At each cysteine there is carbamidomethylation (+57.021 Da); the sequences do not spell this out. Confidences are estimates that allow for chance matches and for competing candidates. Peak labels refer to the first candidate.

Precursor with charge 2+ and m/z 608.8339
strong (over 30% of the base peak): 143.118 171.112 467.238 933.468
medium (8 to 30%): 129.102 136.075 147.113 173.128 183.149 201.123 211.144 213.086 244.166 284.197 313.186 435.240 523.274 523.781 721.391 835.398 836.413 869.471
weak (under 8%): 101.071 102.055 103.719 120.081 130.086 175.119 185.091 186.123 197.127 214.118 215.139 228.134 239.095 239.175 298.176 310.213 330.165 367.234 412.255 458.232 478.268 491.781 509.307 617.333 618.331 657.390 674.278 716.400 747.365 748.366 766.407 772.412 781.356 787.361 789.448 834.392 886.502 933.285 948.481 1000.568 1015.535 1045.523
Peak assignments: 147.11 = y1+ +K; 478.27 = y4+ +M(+15.99)AI; 721.39 = y7+ +GSV; 836.41 = y8+ +D; 933.47 = y9+ +P; 467.24 = y9++; 523.78 = y10++ +L; 171.11 = b2+ +GI; 284.20 = b3+ +L; 129.10 = y1-H2O+; 130.09 = y1-NH3+; 657.39 = y7-CH4SO+; 869.47 = y9-CH4SO+; 435.24 = y9-CH4SO++; 458.23 = y9-H2O++; 491.78 = y10-CH4SO++; 143.12 = a2+; 183.15 = int(LP-CO); 185.09 = int(PD-CO); 211.14 = int(LP); 213.09 = int(PD)
Matches:
* GILPDGSVM(+15.99)AIK	very high, 99%
Formula: C53H93N13O17S | Share of listed intensity explained: 64% | Bond coverage: 6 of 11 | Protein's organism: Marchantia polymorpha | Neutral mass: 1215.653 Da | Residues whose order the peaks leave open: G1-I2, G6-V8, M9-I11

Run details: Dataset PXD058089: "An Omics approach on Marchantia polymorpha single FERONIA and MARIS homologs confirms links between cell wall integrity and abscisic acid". Organism(s): Marchantia polymorpha. The sample: run type: fraction series; material: thallus with rhizoids; pooled conditions: Tak-1, Tak-2, Mpfer-1, Mpmri-1; extract: strong cation exchange fractionation; fraction: SCX fraction 5. Enzyme: trypsin. Mass spectrometer: Q Exactive Plus. Fragmentation method: HCD.